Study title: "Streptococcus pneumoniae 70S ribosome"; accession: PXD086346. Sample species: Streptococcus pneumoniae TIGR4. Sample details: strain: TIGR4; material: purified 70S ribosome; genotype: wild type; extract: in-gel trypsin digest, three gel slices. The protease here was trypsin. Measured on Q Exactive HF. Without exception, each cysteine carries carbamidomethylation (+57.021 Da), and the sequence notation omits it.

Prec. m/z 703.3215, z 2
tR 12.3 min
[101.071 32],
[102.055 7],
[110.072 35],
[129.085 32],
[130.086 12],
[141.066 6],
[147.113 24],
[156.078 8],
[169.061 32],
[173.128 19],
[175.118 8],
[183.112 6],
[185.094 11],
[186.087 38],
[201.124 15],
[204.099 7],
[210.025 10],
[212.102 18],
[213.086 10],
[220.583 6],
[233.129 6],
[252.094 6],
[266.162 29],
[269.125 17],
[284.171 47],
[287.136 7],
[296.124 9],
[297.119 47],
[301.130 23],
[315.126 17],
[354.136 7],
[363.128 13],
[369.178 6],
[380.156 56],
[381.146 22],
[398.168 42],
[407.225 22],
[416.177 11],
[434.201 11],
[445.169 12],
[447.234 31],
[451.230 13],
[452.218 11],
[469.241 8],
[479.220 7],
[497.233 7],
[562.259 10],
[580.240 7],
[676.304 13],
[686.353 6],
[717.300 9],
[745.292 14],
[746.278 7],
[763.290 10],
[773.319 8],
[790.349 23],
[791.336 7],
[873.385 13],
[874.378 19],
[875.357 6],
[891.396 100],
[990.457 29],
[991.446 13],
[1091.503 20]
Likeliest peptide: EGQTVTNNDYHK
Reliability: secure, 99%
Other possibilities: n/a
PTMs: none; Molecular formula: C58H88N18O23; Calculated mass: 1404.6270 Da; Error: +1.0 ppm; Bond coverage: 9 of 11; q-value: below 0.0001; Source protein: Cell division protein FtsX (ftsX, Q8DQH3); Observed mass: 1404.628 Da
Ion assignments: 147.113 -> y1 | 284.171 -> y2 | 447.234 -> y3 | 562.259 -> y4 | 676.304 -> y5 | 790.349 -> y6 | 891.396 -> y7 | 990.457 -> y8 | 1091.503 -> y9 | 315.126 -> b3 | 416.177 -> b4 | 130.086 -> y1-NH3 | 266.162 -> y2-H2O | 773.319 -> y6-NH3 | 873.385 -> y7-H2O | 874.378 -> y7-NH3 | 169.061 -> b2-H2O | 297.119 -> b3-H2O | 398.168 -> b4-H2O | 497.233 -> b5-H2O | 102.055 -> a1 | 287.136 -> a3 | 173.128 -> int TV-CO | 183.112 -> int TV-H2O | 186.087 -> int GQ | 201.124 -> int TV | 301.130 -> int YH | 445.169 -> int TNND | 101.071 -> imm. Q | 110.072 -> imm. H